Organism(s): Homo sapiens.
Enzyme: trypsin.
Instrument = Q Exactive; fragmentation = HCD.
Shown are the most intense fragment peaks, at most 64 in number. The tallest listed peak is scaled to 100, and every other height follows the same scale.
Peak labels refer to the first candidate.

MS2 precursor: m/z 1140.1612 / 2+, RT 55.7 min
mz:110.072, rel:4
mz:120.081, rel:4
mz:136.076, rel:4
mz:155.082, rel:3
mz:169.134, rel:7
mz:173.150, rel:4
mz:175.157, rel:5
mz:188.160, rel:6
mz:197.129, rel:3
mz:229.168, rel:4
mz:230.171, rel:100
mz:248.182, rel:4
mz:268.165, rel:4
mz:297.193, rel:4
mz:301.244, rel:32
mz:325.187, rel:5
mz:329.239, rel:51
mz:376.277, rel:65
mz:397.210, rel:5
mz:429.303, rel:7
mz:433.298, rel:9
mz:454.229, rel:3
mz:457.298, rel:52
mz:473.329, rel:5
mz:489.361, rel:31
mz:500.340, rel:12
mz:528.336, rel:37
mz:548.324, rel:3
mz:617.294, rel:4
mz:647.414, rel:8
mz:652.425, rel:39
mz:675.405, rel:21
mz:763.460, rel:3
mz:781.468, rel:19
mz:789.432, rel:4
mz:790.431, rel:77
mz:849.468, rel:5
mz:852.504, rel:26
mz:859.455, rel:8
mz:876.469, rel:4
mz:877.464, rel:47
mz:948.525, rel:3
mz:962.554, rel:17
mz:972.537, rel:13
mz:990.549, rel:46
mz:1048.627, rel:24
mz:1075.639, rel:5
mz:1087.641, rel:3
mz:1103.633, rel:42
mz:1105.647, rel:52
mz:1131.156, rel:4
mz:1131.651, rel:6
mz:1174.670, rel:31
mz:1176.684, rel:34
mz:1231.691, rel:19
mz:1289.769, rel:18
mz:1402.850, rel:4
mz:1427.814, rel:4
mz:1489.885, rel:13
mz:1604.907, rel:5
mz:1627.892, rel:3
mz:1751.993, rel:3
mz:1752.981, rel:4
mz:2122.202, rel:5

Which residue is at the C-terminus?
K, lysine.

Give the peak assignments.
376.277,y1 +K(tmt)
489.361,y2 +L
652.425,y3 +Y
781.468,y4 +E
852.504,y5 +A
1048.627,y7 +PV
1105.647,y8 +G
1176.684,y9 +A
1289.769,y10 +L
1402.850,y11 +L
1489.885,y12 +S
1604.907,y13 +D
1751.993,y14 +F
329.239,b1 +(tmt)-V
457.298,b2 +Q
528.336,b3 +A
675.405,b4 +F
790.431,b5 +D
877.464,b6 +S
990.549,b7 +L
1103.633,b8 +L
1174.670,b9 +A
1231.691,b10 +G
1427.814,b12 +PV
1627.892,b14 +AE
763.460,y4-H2O
1087.641,y8-H2O
859.455,b6-H2O
972.537,b7-H2O
301.244,a1
429.303,a2
500.340,a3
849.468,a6
962.554,a7
1075.639,a8
1131.156,p-H2O++
1131.651,p-NH3++
155.082,internal GP
169.134,internal PV-CO
197.129,internal PV
268.165,internal PVA
325.187,internal AGPV
397.210,internal PVAE
120.081,immonium F
136.076,immonium Y
230.171,tag ion
1752.981,y14 isotope

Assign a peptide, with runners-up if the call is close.
(tmt)-VQAFDSLLAGPVAEYLK(tmt)
Assignment confidence: high
Next best: none

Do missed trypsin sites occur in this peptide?
No.

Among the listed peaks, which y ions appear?
y1, y2, y3, y4, y5, y7, y8, y9, y10, y11, y12, y13 and y14.

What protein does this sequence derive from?
Adenylyl cyclase-associated protein 1 (CAP1, Q01518), residues 44 to 60.

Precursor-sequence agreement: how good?
The m/z calculates to 1140.1562, so the error is +4.4 ppm.